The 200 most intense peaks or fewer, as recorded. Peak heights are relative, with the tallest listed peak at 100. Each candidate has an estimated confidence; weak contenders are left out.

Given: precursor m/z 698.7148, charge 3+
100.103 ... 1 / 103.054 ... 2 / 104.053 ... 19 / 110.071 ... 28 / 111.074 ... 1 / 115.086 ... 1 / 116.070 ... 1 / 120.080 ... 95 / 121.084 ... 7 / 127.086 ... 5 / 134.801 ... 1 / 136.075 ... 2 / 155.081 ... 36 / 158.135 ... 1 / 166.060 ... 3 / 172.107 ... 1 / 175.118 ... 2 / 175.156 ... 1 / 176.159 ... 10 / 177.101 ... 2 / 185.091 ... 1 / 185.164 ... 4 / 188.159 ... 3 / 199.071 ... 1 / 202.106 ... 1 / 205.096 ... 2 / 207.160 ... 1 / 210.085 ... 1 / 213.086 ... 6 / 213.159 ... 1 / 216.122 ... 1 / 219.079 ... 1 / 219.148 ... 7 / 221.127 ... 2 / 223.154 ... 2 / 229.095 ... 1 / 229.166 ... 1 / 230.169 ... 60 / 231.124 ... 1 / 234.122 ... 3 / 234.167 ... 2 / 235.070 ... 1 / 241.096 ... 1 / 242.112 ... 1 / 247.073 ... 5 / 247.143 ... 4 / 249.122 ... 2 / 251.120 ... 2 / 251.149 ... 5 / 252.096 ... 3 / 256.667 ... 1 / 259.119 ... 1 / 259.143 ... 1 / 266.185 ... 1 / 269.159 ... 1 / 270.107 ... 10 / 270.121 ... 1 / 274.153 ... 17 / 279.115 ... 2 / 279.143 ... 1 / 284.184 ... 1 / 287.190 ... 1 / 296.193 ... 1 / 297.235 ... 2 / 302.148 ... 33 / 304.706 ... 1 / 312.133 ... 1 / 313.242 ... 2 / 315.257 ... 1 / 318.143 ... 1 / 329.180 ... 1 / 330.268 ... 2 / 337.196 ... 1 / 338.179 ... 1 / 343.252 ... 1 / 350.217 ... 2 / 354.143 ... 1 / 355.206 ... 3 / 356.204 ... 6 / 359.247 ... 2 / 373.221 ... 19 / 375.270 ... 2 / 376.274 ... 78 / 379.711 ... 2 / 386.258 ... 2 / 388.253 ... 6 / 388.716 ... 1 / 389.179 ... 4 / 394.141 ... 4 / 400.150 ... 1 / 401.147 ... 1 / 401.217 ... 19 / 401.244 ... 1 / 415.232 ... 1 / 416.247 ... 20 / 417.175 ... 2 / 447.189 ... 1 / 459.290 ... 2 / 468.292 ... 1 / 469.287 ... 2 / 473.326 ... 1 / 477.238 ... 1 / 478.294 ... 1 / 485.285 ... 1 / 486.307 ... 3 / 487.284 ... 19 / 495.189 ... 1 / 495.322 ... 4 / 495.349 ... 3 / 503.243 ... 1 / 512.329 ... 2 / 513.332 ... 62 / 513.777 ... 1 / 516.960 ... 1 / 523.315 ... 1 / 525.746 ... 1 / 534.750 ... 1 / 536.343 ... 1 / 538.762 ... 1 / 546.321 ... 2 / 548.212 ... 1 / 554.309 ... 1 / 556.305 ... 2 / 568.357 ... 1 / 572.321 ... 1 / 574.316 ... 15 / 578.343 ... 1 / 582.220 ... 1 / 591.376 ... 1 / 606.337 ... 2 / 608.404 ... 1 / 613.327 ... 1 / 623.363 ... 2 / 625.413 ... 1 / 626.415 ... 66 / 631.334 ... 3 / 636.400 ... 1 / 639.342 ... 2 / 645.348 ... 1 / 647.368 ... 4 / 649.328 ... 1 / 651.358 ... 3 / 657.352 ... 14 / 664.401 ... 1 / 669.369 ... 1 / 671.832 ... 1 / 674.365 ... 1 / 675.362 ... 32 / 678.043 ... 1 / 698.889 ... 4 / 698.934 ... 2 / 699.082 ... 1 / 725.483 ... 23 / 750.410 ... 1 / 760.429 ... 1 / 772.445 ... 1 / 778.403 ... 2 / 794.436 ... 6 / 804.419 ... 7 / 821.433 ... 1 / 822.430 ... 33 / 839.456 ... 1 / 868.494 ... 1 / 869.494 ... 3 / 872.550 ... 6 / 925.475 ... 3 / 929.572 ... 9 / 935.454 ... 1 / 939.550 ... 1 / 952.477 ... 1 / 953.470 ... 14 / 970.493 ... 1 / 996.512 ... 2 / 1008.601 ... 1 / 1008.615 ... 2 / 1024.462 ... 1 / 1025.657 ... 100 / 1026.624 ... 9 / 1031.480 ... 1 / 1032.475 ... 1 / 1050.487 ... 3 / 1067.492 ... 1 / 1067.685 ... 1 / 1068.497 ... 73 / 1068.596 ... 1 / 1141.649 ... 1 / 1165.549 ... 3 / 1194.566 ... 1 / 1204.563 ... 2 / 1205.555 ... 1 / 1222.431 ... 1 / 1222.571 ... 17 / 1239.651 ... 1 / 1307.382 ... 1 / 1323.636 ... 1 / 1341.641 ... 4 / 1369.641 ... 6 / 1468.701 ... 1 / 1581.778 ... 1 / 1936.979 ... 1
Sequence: (+229.16)-WASTFMDPGFVIHK(+229.16) (confident, 99%)
Theoretical neutral mass: 2093.1174 Da; Share of listed intensity explained: 76%; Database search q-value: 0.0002; Protein: glutamate carboxypeptidase II (NEMVEDRAFT_v1g89768, A7RQC2); Stretches of unproven order: none
Peak labels: imm F 120.080, y1 376.274, b7 1068.497, y3 626.415, y2 513.332, whole tag 230.169, int(PG) 155.081, b5 822.430, int(PGF) 302.148, b4 675.362, imm H 110.071, y4 725.483, b1 416.247, int(PGFV) 401.217, b2 487.284, imm M 104.053, b9 1222.571, b3 574.316, b6 953.470, b4-H2O 657.352, int(DPG) 270.107, y7 1026.624, y6 929.572, y12++ 804.419, int(FV-CO) 219.148, imm F isotope 121.084, a5 794.436, y5 872.550, int(DP) 213.086, b10 1369.641, a1 388.253, int(IH) 251.149, int(MD) 247.073, int(PG-CO) 127.086, int(VI-CO) 185.164, int(FMD) 394.141, y2-H2O 495.322, a10 1341.641, a4 647.368, int(FV) 247.143, int(PGFVIH) 651.358, b8 1165.549, a6 925.475, b7-H2O 1050.487, a2 459.290, int(GF) 205.096, b9-H2O 1204.563, y1-NH3 359.247, b3-H2O 556.305, int(DPGF) 417.175, int(IH-CO) 223.154, int(VIH) 350.217, int(TF-CO) 221.127, int(FM-CO) 251.120, int(GF-CO) 177.101, int(TF) 249.122, a3 546.321, int(FM) 279.115, int(DP-CO) 185.091, int(MDPG) 401.147, y8 1141.649, imm H isotope 111.074, b11 1468.701, y3-H2O 608.404, int(TFMD) 495.189, b6-H2O 935.454, int(VI) 213.159, int(MD-CO) 219.079, b12 1581.778

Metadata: The sample was prepared from Nematostella vectensis. Recorded for this sample: material: decellularized mesoglea (extracellular matrix). Digestion enzyme: trypsin. The data come from Q Exactive.